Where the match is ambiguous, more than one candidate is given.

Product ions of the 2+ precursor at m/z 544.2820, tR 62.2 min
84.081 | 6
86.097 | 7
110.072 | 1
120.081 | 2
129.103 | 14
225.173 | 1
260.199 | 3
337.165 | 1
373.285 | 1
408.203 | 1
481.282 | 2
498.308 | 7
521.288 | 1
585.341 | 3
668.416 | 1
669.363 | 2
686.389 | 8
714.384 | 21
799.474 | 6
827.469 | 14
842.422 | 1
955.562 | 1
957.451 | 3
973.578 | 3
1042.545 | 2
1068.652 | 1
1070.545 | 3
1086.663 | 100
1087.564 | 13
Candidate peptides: {"AQHALSFSNL": "probable, 90%"}
Chemical formula: C48H74N14O15 | Mass error: +3.3 ppm | Matched intensity: 7% | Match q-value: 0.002
Peak identities: 86.097 is immonium L/I, 110.072 is immonium H, 120.081 is immonium F, 337.165 is b(3)+, 408.203 is b(4)+, 521.288 is b(5)+, 842.422 is b(8)+

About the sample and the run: Sample from Homo sapiens. Recorded for this sample: run type: fraction series; strain: SK-N-MC expressing HLA-A*02:01; material: cells; health: Ewing sarcoma; treatment: untreated; extract: HLA class I peptides (bb7.2 immunoprecipitation); fraction: 3. The samples were not digested with a protease. Measurements were performed with Orbitrap Fusion as the instrument.